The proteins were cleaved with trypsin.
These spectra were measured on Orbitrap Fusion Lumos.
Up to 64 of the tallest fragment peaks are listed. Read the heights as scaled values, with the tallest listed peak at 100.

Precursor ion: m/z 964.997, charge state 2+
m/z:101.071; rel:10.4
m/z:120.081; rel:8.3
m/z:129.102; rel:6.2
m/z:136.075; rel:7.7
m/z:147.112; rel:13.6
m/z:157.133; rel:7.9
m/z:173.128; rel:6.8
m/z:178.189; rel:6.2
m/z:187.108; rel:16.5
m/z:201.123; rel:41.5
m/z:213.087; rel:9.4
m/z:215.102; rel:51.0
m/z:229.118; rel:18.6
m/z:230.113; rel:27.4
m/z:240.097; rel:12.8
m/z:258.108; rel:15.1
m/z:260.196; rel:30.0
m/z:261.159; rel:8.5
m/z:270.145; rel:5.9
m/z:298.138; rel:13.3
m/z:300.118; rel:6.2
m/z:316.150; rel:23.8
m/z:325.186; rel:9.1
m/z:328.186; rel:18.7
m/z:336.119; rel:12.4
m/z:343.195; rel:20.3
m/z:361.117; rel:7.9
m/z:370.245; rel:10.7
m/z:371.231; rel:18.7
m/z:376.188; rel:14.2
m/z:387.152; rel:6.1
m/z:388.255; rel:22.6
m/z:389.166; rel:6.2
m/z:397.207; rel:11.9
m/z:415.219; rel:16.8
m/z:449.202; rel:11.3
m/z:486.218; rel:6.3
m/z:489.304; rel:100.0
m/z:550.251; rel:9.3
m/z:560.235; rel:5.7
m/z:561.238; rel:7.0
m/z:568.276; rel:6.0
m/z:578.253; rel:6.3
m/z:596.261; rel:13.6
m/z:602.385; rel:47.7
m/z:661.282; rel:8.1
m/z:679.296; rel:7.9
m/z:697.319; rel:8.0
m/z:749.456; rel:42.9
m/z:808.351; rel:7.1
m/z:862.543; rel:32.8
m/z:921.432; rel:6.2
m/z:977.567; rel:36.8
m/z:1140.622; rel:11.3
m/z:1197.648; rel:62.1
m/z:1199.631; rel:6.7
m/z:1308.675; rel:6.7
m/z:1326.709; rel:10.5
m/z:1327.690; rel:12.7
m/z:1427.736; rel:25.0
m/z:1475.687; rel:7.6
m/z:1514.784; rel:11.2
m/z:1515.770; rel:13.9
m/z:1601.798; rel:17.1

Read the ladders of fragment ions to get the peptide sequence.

Given a precursor m/z of 964.997 and a charge of 2+, the neutral mass equals 1927.979 Da.

y fragments, read from the C-terminus, starting with one water and one proton (19.018):
y1 147.112: +128.094 = K
y2 260.196: +113.084 = L/I
y3 388.255: +128.059 = Q
y4 489.304: +101.049 = T
y5 602.385: +113.081 = L/I
y6 749.456: +147.071 = F
y7 862.543: +113.087 = L/I
y8 977.567: +115.024 = D
y9 1140.622: +163.055 = Y
y10 1197.648: +57.026 = G
y11 1326.709: +129.061 = E
y13 1514.784: +188.075 = possibly G + M, or S + T (order not shown)
y14 1601.798: +87.014 = S
Between the last y ion and the whole peptide (MH+): 327.19 = a stretch that the mass alone does not identify

b ladder (N-terminus first), start = proton (1.007):
b2 215.102: +214.095 = possibly D + V (order not shown)
b3 328.186: +113.084 = L/I
b4 415.219: +87.033 = S

These singly charged ions give only part of the sequence: <214.095>LS<188.075>EGYDLFLTQLK. I and L are not distinguished.

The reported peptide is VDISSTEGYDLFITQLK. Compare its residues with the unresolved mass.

214.095 Da is VD, whose residues add up to 214.095.
188.075 Da is ST, whose residues add up to 188.080.
Total: 1927.978 Da calculated, 1927.979 Da from the precursor.

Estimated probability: 99%
Marked peaks: 147.112 [y1], 260.196 [y2], 388.255 [y3], 489.304 [y4], 602.385 [y5], 749.456 [y6], 862.543 [y7], 977.567 [y8], 1140.622 [y9], 1197.648 [y10], 1326.709 [y11], 1427.736 [y12], 1514.784 [y13], 1601.798 [y14], 215.102 [b2], 328.186 [b3], 415.219 [b4], 129.102 [y1-18], 370.245 [y3-18], 371.231 [y3-17], 1308.675 [y11-18], 397.207 [b4-18], 187.108 [a2], 173.128 [internal IS-28], 201.123 [internal IS], 229.118 [internal DI], 230.113 [internal TQ], 261.159 [internal LF], 298.138 [internal DIS-18], 316.150 [internal DIS], 325.186 [internal ITQ-18], 336.119 [internal GYD], 343.195 [internal ITQ], 376.188 [internal DLF], 449.202 [internal GYDL], 101.071 [imm. Q], 120.081 [imm. F], 136.075 [imm. Y]